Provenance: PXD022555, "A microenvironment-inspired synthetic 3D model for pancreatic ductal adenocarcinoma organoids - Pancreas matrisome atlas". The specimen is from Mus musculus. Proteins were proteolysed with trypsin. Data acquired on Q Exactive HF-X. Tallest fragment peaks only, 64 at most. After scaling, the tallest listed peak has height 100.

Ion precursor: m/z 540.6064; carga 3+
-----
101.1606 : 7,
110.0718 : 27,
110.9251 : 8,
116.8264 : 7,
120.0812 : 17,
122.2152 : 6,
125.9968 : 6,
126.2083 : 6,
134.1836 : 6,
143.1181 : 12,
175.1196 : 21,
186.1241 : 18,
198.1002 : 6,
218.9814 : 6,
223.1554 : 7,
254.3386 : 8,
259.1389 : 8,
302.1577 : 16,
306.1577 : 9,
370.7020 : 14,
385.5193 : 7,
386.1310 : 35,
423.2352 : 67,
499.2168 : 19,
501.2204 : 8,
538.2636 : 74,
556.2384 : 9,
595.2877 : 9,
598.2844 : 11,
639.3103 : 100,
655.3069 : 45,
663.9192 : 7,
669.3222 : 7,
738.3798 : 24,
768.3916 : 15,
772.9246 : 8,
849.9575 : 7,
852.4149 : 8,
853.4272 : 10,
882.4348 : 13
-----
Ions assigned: 639.31 -> y5, 538.26 -> y4, 423.24 -> y3, 655.31 -> b6, 386.13 -> b3, 110.07 -> imm. H, 738.38 -> y6, 175.12 -> y1, 499.22 -> b4, 120.08 -> imm. F, 768.39 -> b7, 882.43 -> b8, 598.28 -> b5, 852.41 -> y7, 259.14 -> y2-NH3
Candidate: VC[Methylthio]HLVGINVTDFTR
ID confidence: very strong
Also possible: n/a
Mods: methylthio (MMTS) blocking on C2
Theoretical neutral mass: 1618.7960 Da
Share of listed intensity explained: 69%
Backbone bonds with an ion: 10 of 13
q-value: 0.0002
Observed mass: 1618.797 Da
Residues the ladder does not order: V1-H3, F12-T13